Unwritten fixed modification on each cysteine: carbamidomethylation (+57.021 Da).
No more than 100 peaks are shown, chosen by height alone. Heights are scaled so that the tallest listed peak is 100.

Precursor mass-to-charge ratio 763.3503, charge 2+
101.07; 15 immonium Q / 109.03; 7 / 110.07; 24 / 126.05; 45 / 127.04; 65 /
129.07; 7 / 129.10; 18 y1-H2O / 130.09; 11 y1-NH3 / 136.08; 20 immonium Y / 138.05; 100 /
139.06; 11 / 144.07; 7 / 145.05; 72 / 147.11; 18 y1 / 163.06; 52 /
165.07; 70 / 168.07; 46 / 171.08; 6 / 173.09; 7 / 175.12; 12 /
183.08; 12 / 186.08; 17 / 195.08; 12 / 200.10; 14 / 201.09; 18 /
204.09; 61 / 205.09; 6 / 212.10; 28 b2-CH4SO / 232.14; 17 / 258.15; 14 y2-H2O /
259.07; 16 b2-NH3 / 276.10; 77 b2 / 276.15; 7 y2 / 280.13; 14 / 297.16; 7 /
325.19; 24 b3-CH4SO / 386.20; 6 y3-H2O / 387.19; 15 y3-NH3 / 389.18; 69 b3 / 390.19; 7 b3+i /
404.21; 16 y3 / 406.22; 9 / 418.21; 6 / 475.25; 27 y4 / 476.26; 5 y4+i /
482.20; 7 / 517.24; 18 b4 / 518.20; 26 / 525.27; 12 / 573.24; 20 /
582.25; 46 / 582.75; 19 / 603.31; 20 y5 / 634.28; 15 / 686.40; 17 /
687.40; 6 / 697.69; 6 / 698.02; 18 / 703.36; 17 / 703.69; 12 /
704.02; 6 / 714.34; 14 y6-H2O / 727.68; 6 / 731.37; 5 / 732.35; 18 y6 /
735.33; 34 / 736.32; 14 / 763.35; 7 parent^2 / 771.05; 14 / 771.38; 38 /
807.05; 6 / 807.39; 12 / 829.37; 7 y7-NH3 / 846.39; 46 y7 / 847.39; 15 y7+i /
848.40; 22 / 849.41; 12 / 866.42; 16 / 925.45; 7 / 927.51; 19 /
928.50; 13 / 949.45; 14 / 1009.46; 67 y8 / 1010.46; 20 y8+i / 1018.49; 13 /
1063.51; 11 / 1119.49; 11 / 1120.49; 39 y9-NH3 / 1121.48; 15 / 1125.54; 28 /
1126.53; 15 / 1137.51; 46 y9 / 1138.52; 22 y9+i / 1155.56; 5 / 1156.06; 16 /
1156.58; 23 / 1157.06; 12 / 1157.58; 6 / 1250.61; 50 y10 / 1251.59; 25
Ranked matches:
- M(+15.99)QLQYNEQAQEK, 99%
Modifications: oxidation on M1 | Elemental formula: C63H100N18O24S | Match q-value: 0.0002 | Observed mass: 1524.686 Da | Residues whose order the peaks leave open: M1-Q2

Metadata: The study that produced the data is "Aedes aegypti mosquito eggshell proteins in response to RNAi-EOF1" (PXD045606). The sample originates from Aedes aegypti aegypti. Sample details: material: eggshell from mature ovarian follicles; extract: 6 M guanidine hydrochloride extraction, gel band; time: 4 days after blood meal. The proteins were cleaved with trypsin. Instrument used: Q Exactive Plus.